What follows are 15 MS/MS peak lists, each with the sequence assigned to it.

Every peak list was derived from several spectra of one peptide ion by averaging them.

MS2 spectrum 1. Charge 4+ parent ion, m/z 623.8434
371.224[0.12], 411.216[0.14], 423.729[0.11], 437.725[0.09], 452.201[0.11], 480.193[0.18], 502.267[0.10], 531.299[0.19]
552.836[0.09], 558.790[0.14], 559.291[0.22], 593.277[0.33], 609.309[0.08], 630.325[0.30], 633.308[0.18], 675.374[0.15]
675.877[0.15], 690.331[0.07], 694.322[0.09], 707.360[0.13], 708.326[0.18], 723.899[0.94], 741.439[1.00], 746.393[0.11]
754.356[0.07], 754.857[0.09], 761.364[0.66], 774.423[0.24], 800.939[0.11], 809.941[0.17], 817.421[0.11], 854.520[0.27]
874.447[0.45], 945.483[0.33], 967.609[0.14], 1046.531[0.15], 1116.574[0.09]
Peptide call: AGPPHVAMLATPGMGHLIPLAELAK
Chance of being right: 0.99
Competing matches: none close
Calculated monoisotopic mass: 2491.3443 Da; Backbone bonds with an ion: 11 of 24
Peak assignments: 371.224 y7^2, 411.216 int PLAE, 437.725 b9^2, 480.193 int PGMGH, 502.267 int PPHVA, 531.299 a6, 552.836 y10^2, 559.291 b6, 593.277 int PGMGHL, 630.325 b7, 633.308 int PPHVAM, 675.374 y13^2, 675.877 y13^2 13C, 723.899 y14^2, 741.439 y7, 754.356 b16-H2O^2, 754.857 b16-H2O^2 13C, 761.364 b8, 774.423 y15^2, 800.939 y16-H2O^2, 809.941 y16^2, 854.520 y8, 874.447 b9, 945.483 b10, 967.609 y9, 1046.531 b11

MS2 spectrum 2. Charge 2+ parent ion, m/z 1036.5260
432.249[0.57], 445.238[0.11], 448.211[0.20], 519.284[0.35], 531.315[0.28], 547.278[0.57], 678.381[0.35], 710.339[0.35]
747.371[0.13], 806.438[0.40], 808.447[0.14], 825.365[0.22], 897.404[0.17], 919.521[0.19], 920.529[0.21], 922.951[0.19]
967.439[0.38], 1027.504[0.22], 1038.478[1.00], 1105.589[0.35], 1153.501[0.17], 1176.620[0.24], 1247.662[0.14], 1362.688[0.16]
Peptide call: AGVYGVYDAAGELQFVGISR
Chance of being right: 0.99
Competing matches: none close
Calculated monoisotopic mass: 2071.0375 Da; Backbone bonds with an ion: 12 of 19
Peak assignments: 432.249 y4, 448.211 b5, 519.284 a6, 531.315 y5, 547.278 b6, 678.381 y6, 710.339 b7, 806.438 y7, 825.365 b8, 919.521 y8, 920.529 y8 13C, 922.951 y17^2, 967.439 b10, 1027.504 prec-H2O^2, 1105.589 y10, 1153.501 b12, 1176.620 y11, 1247.662 y12, 1362.688 y13

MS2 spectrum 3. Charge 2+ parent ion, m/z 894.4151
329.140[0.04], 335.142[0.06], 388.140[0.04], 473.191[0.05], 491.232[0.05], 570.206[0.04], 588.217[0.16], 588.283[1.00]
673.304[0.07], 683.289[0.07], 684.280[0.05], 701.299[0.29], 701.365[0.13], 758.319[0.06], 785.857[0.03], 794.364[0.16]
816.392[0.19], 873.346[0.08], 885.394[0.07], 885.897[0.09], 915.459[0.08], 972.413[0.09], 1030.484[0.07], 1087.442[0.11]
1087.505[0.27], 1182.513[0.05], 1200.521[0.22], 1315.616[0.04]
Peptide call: AEQGSDIGDVDIPGVC[Carbamidomethyl]R
Chance of being right: 0.99
Competing matches: none close
Calculated monoisotopic mass: 1786.8156 Da; Backbone bonds with an ion: 12 of 16
Peak assignments: 329.140 b3, 335.142 y2, 388.140 int QGSD, 473.191 b5, 491.232 y4, 570.206 b6-H2O, 588.217 b6, 588.283 y5, 673.304 a7, 683.289 b7-H2O, 684.280 b7-NH3, 701.299 b7, 701.365 y6, 758.319 b8, 785.857 y15-NH3^2, 794.364 y15^2, 816.392 y7, 873.346 b9, 885.394 prec-H2O^2, 885.897 prec-NH3^2, 915.459 y8, 972.413 b10, 1030.484 y9, 1087.442 b11, 1087.505 y10, 1182.513 b12-H2O, 1200.521 b12, 1315.616 y12

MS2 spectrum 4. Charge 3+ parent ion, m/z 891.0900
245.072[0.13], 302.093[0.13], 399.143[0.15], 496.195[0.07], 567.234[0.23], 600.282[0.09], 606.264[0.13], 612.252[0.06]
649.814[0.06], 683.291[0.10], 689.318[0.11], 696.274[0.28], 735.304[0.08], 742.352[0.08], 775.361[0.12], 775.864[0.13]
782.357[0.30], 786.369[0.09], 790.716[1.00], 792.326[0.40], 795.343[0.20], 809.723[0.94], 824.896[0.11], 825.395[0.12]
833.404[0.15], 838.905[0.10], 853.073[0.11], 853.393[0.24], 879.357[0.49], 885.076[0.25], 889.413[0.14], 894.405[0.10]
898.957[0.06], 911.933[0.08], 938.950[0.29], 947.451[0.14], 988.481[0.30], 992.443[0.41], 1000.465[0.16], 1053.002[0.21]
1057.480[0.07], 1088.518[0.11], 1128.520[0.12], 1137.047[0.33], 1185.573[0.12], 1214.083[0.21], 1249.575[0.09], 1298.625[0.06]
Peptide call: DEGPPAEVVEVSTFLHAC[Carbamidomethyl]EGEAVTK
Chance of being right: 0.90
Competing matches: none close
Calculated monoisotopic mass: 2670.2483 Da; Backbone bonds with an ion: 10 of 24
Peak assignments: 245.072 b2, 302.093 b3, 399.143 b4, 496.195 b5, 567.234 b6, 696.274 b7, 775.361 y14^2, 775.864 y14^2 13C, 790.716 y22^3, 795.343 b8, 809.723 y23^3, 824.896 y15^2, 825.395 y15^2 13C, 885.076 prec-H2O^3, 889.413 y16^2, 894.405 b9, 938.950 y17^2, 988.481 y18^2, 1053.002 y19^2, 1088.518 y20^2, 1137.047 y21^2, 1185.573 y22^2, 1214.083 y23^2

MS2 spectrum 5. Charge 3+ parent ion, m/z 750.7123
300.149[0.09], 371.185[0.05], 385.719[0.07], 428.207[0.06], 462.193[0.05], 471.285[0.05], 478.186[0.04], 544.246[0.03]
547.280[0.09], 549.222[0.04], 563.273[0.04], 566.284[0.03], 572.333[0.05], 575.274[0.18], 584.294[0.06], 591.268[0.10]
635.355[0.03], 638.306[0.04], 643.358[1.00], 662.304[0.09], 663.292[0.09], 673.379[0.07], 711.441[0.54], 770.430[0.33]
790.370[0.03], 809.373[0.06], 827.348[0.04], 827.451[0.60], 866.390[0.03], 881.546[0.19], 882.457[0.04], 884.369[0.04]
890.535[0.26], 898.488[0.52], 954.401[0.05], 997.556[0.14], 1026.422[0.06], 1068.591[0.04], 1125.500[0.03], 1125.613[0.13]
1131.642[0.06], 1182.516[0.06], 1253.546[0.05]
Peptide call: DAIAGYAFGC[Carbamidomethyl]VGAVAGPTTNLPK
Chance of being right: 0.99
Competing matches: none close
Calculated monoisotopic mass: 2249.1151 Da; Backbone bonds with an ion: 17 of 22
Peak assignments: 300.149 b3, 371.185 b4, 385.719 y7^2, 428.207 b5, 471.285 y4, 563.273 a6, 572.333 y5, 591.268 b6, 662.304 b7, 673.379 y6, 770.430 y7, 809.373 b8, 827.451 y8, 866.390 b9, 898.488 y9, 997.556 y10, 1026.422 b10, 1068.591 y11, 1125.500 b11, 1125.613 y12, 1182.516 b12, 1253.546 b13

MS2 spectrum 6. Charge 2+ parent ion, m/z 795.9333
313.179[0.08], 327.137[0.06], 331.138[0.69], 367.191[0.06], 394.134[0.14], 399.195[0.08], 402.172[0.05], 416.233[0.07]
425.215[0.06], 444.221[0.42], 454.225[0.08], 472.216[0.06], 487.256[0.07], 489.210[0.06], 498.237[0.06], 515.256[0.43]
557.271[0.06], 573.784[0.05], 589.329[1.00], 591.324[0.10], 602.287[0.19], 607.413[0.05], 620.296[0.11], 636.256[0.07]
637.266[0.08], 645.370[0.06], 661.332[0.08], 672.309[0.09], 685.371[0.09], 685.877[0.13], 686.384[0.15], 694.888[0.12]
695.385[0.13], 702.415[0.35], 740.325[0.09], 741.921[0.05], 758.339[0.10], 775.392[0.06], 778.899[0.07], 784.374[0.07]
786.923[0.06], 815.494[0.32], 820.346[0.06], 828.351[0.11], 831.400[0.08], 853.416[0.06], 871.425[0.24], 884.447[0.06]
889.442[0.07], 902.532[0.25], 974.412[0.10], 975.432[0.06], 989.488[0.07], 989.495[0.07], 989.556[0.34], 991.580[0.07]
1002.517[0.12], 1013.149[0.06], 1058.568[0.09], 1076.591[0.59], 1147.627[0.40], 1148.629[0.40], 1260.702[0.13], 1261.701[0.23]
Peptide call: AMQLASSSILPMTLK
Chance of being right: 0.99
Competing matches: none close
Calculated monoisotopic mass: 1589.8521 Da; Backbone bonds with an ion: 9 of 14
Peak assignments: 313.179 int QLA, 331.138 b3, 416.233 a4, 444.221 b4, 487.256 a5, 498.237 b5-NH3, 515.256 b5, 589.329 y5, 602.287 b6, 685.877 y13-H2O^2, 686.384 y13-H2O^2 13C, 694.888 y13^2, 695.385 y13^2 13C, 702.415 y6, 758.339 b8-H2O, 786.923 prec-H2O^2, 815.494 y7, 871.425 b9-H2O, 889.442 b9, 902.532 y8, 989.556 y9, 1002.517 b10, 1058.568 y10-H2O, 1076.591 y10, 1147.627 y11, 1148.629 y11 13C, 1260.702 y12

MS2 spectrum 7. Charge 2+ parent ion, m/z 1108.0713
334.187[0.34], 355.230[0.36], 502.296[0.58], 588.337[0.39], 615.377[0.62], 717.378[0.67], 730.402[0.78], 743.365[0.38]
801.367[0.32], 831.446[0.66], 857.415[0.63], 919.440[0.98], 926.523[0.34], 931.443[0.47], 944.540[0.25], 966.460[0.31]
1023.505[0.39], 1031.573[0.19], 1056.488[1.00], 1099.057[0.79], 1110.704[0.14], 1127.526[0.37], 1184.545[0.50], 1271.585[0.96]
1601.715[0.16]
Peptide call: AVLAFLDTLSGAHSDELAAASR
Chance of being right: 0.99
Competing matches: none close
Calculated monoisotopic mass: 2214.1281 Da; Backbone bonds with an ion: 13 of 21
Peak assignments: 355.230 b4, 502.296 b5, 588.337 y6, 615.377 b6, 717.378 y7, 730.402 b7, 743.365 y15^2, 831.446 b8, 857.415 y17^2, 919.440 y9, 926.523 b9-H2O, 944.540 b9, 966.460 y19^2, 1031.573 b10, 1056.488 y10, 1099.057 prec-H2O^2, 1127.526 y11, 1184.545 y12, 1271.585 y13

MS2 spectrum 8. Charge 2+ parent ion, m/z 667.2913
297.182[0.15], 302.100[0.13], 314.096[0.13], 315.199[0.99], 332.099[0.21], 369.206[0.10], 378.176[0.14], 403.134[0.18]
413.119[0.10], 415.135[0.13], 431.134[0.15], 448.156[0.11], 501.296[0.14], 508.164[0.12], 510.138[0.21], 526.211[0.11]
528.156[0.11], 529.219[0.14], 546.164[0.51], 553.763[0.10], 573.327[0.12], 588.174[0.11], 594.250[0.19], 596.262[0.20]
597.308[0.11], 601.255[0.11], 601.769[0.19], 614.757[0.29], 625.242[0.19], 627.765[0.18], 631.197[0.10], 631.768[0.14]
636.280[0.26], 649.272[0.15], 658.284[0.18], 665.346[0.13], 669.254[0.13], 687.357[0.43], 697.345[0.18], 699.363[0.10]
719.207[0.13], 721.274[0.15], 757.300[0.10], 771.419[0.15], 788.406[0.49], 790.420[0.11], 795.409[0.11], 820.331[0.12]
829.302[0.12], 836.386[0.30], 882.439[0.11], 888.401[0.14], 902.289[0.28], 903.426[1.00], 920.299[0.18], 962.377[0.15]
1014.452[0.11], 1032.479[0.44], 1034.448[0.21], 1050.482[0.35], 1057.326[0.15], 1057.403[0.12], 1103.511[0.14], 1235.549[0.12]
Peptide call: DDAEDTDASVPAK
Chance of being right: 0.99
Competing matches: none close
Calculated monoisotopic mass: 1332.5681 Da; Backbone bonds with an ion: 8 of 12
Peak assignments: 302.100 b3, 314.096 int DTD-H2O, 315.199 y3, 332.099 int DTD, 413.119 b4-H2O, 431.134 b4, 501.296 y5, 528.156 b5-H2O, 546.164 b5, 601.255 y12-NH3^2, 658.284 prec-H2O^2, 687.357 y7, 788.406 y8, 902.289 b9-H2O, 903.426 y9, 920.299 b9, 1014.452 y10-H2O, 1032.479 y10, 1103.511 y11

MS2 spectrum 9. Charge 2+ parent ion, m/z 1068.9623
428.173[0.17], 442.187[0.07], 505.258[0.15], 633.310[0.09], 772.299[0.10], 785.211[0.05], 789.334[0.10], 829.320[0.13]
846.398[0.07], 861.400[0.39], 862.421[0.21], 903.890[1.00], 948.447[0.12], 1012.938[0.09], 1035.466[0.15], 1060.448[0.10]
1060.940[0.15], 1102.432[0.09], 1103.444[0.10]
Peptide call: DSQPAGTDGC[Carbamidomethyl]ISSPMQSSSPK
Chance of being right: 0.90
Competing matches: none close
Calculated monoisotopic mass: 2135.9099 Da; Backbone bonds with an ion: 8 of 20
Peak assignments: 428.173 b4, 442.187 int PAGTD, 505.258 y5, 633.310 y6, 772.299 b8, 829.320 b9, 861.400 y8, 903.890 y18^2, 1035.466 y10, 1102.432 b11, 1103.444 b11 13C

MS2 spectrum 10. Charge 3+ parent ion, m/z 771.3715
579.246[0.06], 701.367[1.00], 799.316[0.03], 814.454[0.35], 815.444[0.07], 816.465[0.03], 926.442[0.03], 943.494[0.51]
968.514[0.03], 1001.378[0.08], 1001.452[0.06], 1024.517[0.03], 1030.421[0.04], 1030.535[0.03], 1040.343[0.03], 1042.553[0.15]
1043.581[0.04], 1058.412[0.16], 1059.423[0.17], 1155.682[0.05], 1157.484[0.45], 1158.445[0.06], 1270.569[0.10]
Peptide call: AHTDETGSSDGVLVELPTQEAR
Chance of being right: 0.90
Competing matches: none close
Calculated monoisotopic mass: 2311.0928 Da; Backbone bonds with an ion: 7 of 21
Peak assignments: 579.246 b12^2, 701.367 y6, 814.454 y7, 815.444 y7 13C, 943.494 y8, 1001.378 b10, 1030.421 a11, 1042.553 y9, 1058.412 b11, 1059.423 b11 13C, 1157.484 b12, 1270.569 b13

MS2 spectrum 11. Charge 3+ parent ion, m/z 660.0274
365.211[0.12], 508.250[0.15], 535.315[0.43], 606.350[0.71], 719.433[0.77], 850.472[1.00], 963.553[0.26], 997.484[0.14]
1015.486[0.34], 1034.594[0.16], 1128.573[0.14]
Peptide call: AVGVGTVGSSEAIMLAGLAFK
Chance of being right: 0.90
Competing matches: none close
Calculated monoisotopic mass: 1977.0605 Da; Backbone bonds with an ion: 7 of 20
Peak assignments: 365.211 y3, 535.315 y5, 606.350 y6, 719.433 y7, 850.472 y8, 963.553 y9, 997.484 b12-H2O, 1015.486 b12, 1034.594 y10, 1128.573 b13

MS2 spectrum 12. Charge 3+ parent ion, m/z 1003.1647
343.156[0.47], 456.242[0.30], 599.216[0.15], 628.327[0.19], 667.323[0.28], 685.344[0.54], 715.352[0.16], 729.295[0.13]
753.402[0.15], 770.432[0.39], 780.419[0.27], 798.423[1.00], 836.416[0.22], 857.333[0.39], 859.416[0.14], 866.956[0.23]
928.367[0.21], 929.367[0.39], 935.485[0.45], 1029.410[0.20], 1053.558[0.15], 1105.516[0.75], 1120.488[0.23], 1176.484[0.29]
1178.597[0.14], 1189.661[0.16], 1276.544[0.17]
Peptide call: DQVIATGLPASPGAAVGQVVFTAEDAEAWH
Chance of being right: 0.90
Competing matches: none close
Calculated monoisotopic mass: 3006.4723 Da; Backbone bonds with an ion: 10 of 29
Peak assignments: 343.156 b3, 456.242 b4, 628.327 b6, 685.344 b7, 770.432 a8, 780.419 b8-H2O, 798.423 b8, 857.333 y7, 928.367 y8, 1029.410 y9, 1053.558 b11, 1105.516 y22^2, 1176.484 y10

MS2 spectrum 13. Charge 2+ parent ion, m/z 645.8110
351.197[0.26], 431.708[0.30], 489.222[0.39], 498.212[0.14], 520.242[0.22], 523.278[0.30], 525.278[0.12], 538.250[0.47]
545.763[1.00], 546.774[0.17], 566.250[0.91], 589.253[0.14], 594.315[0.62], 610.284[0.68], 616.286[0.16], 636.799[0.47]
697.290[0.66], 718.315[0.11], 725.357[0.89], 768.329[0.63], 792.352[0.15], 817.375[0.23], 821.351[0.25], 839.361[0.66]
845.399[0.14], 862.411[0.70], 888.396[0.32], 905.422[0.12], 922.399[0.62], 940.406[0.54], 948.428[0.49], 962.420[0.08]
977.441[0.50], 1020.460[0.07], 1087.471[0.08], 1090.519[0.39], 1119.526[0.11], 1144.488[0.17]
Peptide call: AELDHMAATFGK
Chance of being right: 0.99
Competing matches: none close
Calculated monoisotopic mass: 1289.6074 Da; Backbone bonds with an ion: 11 of 11
Peak assignments: 351.197 y3, 431.708 y8^2, 489.222 y9^2, 523.278 y5, 538.250 a5, 545.763 y10^2, 566.250 b5, 594.315 y6, 610.284 y11^2, 636.799 prec-H2O^2, 697.290 b6, 725.357 y7, 768.329 b7, 821.351 b8-H2O, 839.361 b8, 862.411 y8, 922.399 b9-H2O, 940.406 b9, 977.441 y9, 1087.471 b10, 1090.519 y10, 1144.488 b11

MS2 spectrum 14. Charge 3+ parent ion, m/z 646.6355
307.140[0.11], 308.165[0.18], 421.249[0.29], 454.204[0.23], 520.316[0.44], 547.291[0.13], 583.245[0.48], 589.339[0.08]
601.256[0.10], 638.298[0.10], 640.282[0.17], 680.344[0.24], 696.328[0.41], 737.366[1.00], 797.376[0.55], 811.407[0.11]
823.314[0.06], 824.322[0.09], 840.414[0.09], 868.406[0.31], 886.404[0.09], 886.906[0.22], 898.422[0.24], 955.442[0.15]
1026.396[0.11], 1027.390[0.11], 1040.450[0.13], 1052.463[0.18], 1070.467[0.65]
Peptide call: AHVLVC[Carbamidomethyl]GMN[Deamidated]GTTIEFC[Carbamidomethyl]K
Chance of being right: 0.99
Competing matches: none close
Calculated monoisotopic mass: 1936.8845 Da; Backbone bonds with an ion: 13 of 16
Peak assignments: 307.140 y2, 308.165 b3, 421.249 b4, 454.204 y3, 520.316 b5, 583.245 y4, 601.256 y10^2, 680.344 b6, 696.328 y5, 737.366 b7, 797.376 y6, 840.414 a8, 868.406 b8, 898.422 y7, 955.442 y8, 1040.450 b10, 1052.463 y9-H2O, 1070.467 y9

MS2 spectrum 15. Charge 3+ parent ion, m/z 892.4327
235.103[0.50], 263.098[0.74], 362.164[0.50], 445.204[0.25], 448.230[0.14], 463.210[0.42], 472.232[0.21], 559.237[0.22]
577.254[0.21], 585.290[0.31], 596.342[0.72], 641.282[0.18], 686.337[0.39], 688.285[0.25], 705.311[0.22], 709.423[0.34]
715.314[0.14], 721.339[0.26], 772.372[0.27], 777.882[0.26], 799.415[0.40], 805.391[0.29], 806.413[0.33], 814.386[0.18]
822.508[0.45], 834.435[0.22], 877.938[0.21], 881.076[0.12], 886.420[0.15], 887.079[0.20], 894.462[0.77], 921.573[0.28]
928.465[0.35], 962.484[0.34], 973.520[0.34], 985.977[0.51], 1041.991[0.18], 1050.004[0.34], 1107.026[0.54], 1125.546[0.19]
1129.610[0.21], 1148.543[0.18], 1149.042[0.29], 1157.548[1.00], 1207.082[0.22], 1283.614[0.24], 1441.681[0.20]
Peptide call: DFVTNQDTSLLSAGTYYLTHVDSK
Chance of being right: 0.99
Competing matches: none close
Calculated monoisotopic mass: 2674.2762 Da; Backbone bonds with an ion: 17 of 23
Peak assignments: 235.103 a2, 263.098 b2, 362.164 b3, 445.204 b4-H2O, 448.230 y4, 463.210 b4, 559.237 b5-H2O, 577.254 b5, 585.290 y5, 686.337 y6, 688.285 b6-NH3, 705.311 b6, 721.339 y13^2, 777.882 y14^2, 799.415 y7, 834.435 y15^2, 877.938 y16^2, 886.420 prec-H2O^3, 928.465 y17^2, 962.484 y8, 985.977 y18^2, 1050.004 y19^2, 1107.026 y20^2, 1125.546 y9, 1148.543 y21-H2O^2, 1149.042 y21-NH3^2, 1157.548 y21^2, 1207.082 y22^2, 1283.614 y11, 1441.681 y13

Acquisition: This sample is of Zea mays origin. Peptides were fragmented with CID.